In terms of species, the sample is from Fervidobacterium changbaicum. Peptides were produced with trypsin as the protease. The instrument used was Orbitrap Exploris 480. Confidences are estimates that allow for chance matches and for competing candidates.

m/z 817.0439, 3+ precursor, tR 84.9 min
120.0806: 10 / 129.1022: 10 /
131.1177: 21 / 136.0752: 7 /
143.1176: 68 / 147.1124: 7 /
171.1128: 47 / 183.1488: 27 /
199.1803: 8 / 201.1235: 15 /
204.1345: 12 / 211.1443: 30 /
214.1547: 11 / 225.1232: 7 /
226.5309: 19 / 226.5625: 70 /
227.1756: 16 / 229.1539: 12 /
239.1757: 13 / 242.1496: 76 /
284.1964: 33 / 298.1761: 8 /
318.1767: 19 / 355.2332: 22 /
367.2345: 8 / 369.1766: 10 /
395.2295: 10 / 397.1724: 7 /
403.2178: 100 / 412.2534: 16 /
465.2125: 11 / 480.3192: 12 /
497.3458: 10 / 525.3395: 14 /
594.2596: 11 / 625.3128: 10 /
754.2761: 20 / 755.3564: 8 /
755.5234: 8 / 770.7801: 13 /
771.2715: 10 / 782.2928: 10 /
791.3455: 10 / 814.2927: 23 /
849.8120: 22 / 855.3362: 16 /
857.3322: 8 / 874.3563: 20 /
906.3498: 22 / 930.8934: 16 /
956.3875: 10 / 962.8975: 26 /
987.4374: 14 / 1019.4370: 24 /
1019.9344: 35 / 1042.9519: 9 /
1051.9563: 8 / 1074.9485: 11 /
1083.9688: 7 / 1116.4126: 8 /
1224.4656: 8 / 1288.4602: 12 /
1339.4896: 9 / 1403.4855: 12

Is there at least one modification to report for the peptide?
Yes; carbamidomethylation on C14, carbamidomethylation on C17 and oxidation on M19.

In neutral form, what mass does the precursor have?
2448.110 Da, i.e. (m/z − 1.00728) × 3.

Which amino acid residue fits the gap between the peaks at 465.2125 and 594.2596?
The spacing of 129.0471 matches glutamate (E), whose residue mass is 129.0426.

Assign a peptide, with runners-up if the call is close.
GILQLLLASHDGDC[+57.0215]TTC[+57.0215]EM[+15.9949]NGK [99%]

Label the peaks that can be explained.
147.1124 y1; 204.1345 y2; 318.1767 y3; 465.2125 y4; 594.2596 y5; 855.3362 y7; 956.3875 y8; 1116.4126 y9; 1288.4602 y11; 1403.4855 y12; 770.7801 y13++; 814.2927 y14++; 849.8120 y15++; 906.3498 y16++; 962.8975 y17++; 1019.4370 y18++; 171.1128 b2; 284.1964 b3; 412.2534 b4; 525.3395 b5; 129.1022 y1-H2O; 1224.4656 y11-CH4SO; 1339.4896 y12-CH4SO; 782.2928 y14-CH4SO++; 874.3563 y16-CH4SO++; 930.8934 y17-CH4SO++; 987.4374 y18-CH4SO++; 1074.9485 y19-NH3++; 395.2295 b4-NH3; 143.1176 a2; 497.3458 a5; 355.2332 int. ILQ; 1019.9344 y18++ isotope